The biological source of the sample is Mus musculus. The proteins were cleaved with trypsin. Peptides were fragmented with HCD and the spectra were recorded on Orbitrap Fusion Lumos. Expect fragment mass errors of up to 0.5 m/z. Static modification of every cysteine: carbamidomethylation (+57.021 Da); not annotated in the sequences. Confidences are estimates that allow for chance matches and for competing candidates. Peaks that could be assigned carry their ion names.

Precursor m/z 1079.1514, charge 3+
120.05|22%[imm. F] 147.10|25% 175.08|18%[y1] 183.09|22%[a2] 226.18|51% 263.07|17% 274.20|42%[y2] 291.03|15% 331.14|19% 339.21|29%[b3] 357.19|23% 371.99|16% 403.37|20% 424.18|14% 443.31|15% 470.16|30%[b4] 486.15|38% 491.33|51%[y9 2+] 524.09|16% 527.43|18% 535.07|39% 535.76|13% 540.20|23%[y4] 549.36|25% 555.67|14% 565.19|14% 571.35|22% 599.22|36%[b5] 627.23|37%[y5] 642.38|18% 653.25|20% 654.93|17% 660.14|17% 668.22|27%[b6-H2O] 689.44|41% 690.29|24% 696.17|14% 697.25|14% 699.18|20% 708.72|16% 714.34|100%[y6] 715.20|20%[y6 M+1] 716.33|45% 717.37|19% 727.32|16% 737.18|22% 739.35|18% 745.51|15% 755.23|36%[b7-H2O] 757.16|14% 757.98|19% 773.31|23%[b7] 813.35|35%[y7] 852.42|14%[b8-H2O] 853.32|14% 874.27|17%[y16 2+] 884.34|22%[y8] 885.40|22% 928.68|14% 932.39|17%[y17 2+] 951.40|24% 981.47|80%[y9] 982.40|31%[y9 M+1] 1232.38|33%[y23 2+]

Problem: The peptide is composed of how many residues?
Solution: Residues: 30.

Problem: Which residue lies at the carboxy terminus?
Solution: Arginine, written R.

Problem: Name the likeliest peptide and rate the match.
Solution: IPQMESSPNSSSQDFSTSQESPAVSSHEVR
ID confidence: very strong

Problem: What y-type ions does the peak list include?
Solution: y1, y2, y4, y5, y6, y7, y8, y9, y16, y17 and y23.